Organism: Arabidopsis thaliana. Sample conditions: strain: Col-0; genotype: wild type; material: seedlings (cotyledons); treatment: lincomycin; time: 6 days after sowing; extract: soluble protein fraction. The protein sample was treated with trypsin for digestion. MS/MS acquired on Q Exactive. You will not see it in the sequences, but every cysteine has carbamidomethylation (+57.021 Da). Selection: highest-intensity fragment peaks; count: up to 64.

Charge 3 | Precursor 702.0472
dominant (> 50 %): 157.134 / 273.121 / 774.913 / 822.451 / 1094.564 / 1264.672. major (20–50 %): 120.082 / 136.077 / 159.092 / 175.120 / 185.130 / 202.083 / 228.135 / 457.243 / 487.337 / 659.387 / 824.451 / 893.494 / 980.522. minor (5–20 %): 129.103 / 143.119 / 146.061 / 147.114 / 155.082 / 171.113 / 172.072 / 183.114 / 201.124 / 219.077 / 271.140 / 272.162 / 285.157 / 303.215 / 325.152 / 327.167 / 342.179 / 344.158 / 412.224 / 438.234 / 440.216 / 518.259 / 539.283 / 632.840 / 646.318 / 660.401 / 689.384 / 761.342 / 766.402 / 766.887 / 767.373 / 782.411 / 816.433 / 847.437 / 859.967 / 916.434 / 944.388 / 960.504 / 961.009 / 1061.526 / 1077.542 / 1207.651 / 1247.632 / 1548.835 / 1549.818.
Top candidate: ALSNAVGNLGLNSAYGDALKR
Est. probability: 99%
PTMs: none | Chemical formula: C90H150N28O30 | Calculated mass: 2103.1073 Da | Matched intensity: 75% | Bond coverage: 16 of 20 | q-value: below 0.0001 | Neutral mass: 2103.120 Da
Peaks accounted for: {"a2": 157.134, "y12": 1264.672, "y7": 822.451, "y10": 1094.564, "y15^2": 774.913, "SNA internal": 273.121, "b2": 185.130, "y6": 659.387, "y9": 980.522, "SN internal": 202.083, "y1": 175.120, "y4": 487.337, "y8": 893.494, "y16^2": 824.451, "NL internal": 228.135, "Y immonium": 136.077, "b5": 457.243, "y12^2": 632.840, "y13^2": 689.384, "y15": 1548.835, "NAV internal": 285.157, "y11": 1207.651, "y19^2 M+1": 961.009, "y15-NH3^2": 766.402, "y17^2": 859.967, "GN internal": 172.072, "VGN internal": 271.140, "y10-NH3": 1077.542, "y19^2": 960.504, "b3": 272.162, "AV-CO internal": 143.119, "b5-NH3": 440.216, "LS internal": 201.124, "AV internal": 171.113, "LS-H2O internal": 183.114, "y2": 303.215, "b6-NH3": 539.283, "NAVG internal": 342.179}